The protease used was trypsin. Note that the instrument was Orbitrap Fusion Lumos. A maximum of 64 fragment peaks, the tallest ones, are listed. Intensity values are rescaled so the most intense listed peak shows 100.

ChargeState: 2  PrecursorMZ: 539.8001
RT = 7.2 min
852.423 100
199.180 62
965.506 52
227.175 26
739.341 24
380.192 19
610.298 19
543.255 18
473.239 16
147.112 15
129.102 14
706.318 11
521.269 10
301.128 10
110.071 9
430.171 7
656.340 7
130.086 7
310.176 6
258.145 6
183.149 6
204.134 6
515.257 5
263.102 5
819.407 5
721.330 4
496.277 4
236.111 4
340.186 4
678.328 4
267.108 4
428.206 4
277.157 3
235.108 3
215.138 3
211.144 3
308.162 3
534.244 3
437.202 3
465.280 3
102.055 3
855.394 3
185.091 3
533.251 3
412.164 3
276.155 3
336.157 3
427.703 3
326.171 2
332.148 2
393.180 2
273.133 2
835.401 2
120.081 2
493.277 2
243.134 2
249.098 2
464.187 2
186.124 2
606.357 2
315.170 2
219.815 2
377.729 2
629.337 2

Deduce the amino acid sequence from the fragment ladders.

In neutral form, the 2+ precursor at m/z 539.8001 has a mass of 1077.586 Da.

The y series goes from the C-terminus, and its starting value is water plus a proton (19.018):
y1 147.112: +128.094 = K
y2 310.176: +163.064 = Y
y3 473.239: +163.063 = Y
y4 610.298: +137.059 = H
y5 739.341: +129.043 = E
y6 852.423: +113.082 = L/I
y7 965.506: +113.083 = L/I
Taking the last y ion from MH+ leaves 113.09 = L/I

Reading the b ions from the N-terminus, with a proton (1.007) as the start:
b2 227.175: +226.168 = possibly L/I + L/I
b? 606.357: +379.182 = an unresolved gap
What remains between the final b ion and the whole peptide (MH+, less water)? 454.23 = an unresolved gap

The matching peptide is ILLEHYYK; 1077.586 Da is its calculated mass. The masses do not tell L from I, so that choice is not read from the ladders.

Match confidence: 99%
Fragment matches: 102.055 (E immonium), 110.071 (H immonium), 129.102 (y1-H2O), 130.086 (y1-NH3), 147.112 (y1), 199.180 (a2), 215.138 (int LE-CO), 227.175 (b2), 243.134 (int LE), 249.098 (int EH-H2O), 267.108 (int EH), 273.133 (int HY-CO), 301.128 (int HY), 310.176 (y2), 380.192 (int LEH), 430.171 (int EHY), 473.239 (y3), 493.277 (int LLEH), 543.255 (int LEHY), 606.357 (b5), 610.298 (y4), 721.330 (y5-H2O), 739.341 (y5), 835.401 (y6-NH3), 852.423 (y6), 965.506 (y7)